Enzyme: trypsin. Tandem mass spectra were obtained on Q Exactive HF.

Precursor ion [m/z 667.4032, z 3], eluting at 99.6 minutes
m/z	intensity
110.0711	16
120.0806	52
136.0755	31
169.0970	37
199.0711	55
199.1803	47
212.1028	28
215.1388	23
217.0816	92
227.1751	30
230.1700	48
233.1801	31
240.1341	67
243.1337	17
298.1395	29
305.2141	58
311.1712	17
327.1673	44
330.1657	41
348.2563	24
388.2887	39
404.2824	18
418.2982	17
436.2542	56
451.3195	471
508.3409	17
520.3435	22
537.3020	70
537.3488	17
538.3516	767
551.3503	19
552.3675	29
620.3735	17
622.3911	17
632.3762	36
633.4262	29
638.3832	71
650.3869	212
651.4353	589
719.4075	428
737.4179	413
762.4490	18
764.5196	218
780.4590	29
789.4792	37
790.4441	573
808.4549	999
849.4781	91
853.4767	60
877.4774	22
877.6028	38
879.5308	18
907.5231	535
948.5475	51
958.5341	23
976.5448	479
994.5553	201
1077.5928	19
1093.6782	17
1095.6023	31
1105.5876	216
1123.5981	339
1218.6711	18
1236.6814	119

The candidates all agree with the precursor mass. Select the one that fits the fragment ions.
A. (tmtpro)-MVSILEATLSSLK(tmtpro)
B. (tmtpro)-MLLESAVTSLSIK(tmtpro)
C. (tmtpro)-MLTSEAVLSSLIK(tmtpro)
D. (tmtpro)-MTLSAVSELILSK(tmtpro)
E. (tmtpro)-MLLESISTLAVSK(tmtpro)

Chosen: D ((tmtpro)-MTLSAVSELILSK(tmtpro)).

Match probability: 99%
What each peak is: 808.4549 b5; 538.3516 y2; 651.4353 y3; 790.4441 b5-H2O; 907.5231 b6; 976.5448 b7-H2O; 451.3195 y1; 719.4075 b4-H2O; 737.4179 b4; 1123.5981 b8; 764.5196 y4; 1105.5876 b8-H2O; 650.3869 b3; 994.5553 b7; 1236.6814 b9; 217.0816 int. SE; 537.3020 b2; 305.2141 intact tag; 436.2542 b1; 199.0711 int. SE-H2O; 199.1803 int. LI-CO; 330.1657 int. SEL; 877.6028 y5; 632.3762 b3-H2O; 1095.6023 a8; 227.1751 int. LI; 633.4262 y3-H2O; 780.4590 a5; 215.1388 int. TL; 520.3435 y2-H2O; 1218.6711 b9-H2O; 879.5308 a6; 1093.6782 y7; 622.3911 a3; 243.1337 int. EL